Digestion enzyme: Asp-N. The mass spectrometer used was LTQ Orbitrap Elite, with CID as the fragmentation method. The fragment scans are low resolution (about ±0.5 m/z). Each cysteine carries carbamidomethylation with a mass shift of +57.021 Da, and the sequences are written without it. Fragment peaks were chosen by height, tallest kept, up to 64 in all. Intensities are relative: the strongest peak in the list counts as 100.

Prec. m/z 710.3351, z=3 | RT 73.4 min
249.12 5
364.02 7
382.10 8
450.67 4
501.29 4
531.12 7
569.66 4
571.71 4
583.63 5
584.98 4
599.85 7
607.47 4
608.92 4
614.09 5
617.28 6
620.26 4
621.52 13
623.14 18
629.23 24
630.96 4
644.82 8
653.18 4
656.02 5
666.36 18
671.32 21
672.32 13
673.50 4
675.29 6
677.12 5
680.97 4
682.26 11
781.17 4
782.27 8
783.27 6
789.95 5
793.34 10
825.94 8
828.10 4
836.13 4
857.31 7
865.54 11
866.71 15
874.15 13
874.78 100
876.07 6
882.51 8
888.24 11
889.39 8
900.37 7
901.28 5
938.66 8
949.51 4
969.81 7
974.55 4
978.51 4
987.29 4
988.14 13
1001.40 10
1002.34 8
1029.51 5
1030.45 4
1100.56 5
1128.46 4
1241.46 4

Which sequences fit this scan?
1) DEHPFYVLVETQGSNKEH | secure

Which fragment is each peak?
874.78 → y15++
629.23 → y16+++
671.32 → y6
623.14 → y16-H2O+++
621.52 → y11++
888.24 → b7
865.54 → y15-H2O++
793.34 → b14-NH3++ or b14-H2O++
1001.40 → b8
782.27 → y7-NH3
882.51 → y8-H2O
382.10 → b3
825.94 → y14++
364.02 → b3-H2O
900.37 → y8
1100.56 → b9
1029.51 → y9
1241.46 → y11
1030.45 → y9 iso1
1128.46 → y10

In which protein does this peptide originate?
Putative D-lactate dehydrogenase C713.03, mitochondrial (SPBC713.03, Q9C1X2), residues 330 to 347.

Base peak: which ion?
Assignment for m/z 874.78: y15++, i.e. the last 15 residues (PFYVLVETQGSNKEH), charge 2+.